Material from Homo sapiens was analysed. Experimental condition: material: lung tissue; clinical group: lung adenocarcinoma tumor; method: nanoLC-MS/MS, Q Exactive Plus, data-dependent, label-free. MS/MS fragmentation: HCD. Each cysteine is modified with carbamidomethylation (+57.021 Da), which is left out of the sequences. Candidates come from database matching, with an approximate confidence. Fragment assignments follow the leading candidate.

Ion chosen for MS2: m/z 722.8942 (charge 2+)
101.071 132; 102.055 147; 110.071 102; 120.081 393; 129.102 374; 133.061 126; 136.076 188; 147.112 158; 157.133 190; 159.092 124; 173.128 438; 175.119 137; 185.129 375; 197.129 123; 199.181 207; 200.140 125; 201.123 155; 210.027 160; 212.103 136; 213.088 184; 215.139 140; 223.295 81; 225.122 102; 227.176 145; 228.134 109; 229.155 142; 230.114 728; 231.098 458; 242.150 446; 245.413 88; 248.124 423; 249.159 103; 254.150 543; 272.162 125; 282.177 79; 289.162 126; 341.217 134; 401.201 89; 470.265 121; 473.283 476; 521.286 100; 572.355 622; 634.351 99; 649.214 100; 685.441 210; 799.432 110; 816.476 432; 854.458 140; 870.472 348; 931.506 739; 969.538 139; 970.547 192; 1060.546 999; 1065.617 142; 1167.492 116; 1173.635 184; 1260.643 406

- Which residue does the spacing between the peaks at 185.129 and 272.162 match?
  Measured gap 87.033 versus residue mass 87.032: a match to serine (S).

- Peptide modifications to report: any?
  Negative.

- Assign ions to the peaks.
  102.055 imm(E) | 157.133 a2 | 173.128 int. SI-CO | 175.119 y1 | 185.129 b2 | 201.123 int. SI | 228.134 int. IGG | 242.150 int. AIG | 254.150 b3-H2O | 272.162 b3 | 289.162 y3 | 341.217 int. VAIG | 401.201 int. ASIE | 473.283 y5 | 572.355 y6 | 685.441 y7 | 816.476 y8 | 931.506 y9 | 1060.546 y10 | 1173.635 y11

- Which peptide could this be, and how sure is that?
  {"LASIEDMLVAIGGR": "99%"}

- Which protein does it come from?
  Kelch-like protein 36 (KLHL36, Q8N4N3), residues 392 to 405.

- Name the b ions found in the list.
  b2 and b3.

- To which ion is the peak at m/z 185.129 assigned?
  m/z 185.129 corresponds to b2, i.e. the first 2 residues (LA), charge 1+.

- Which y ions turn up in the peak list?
  y1, y3, y5, y6, y7, y8, y9, y10 and y11.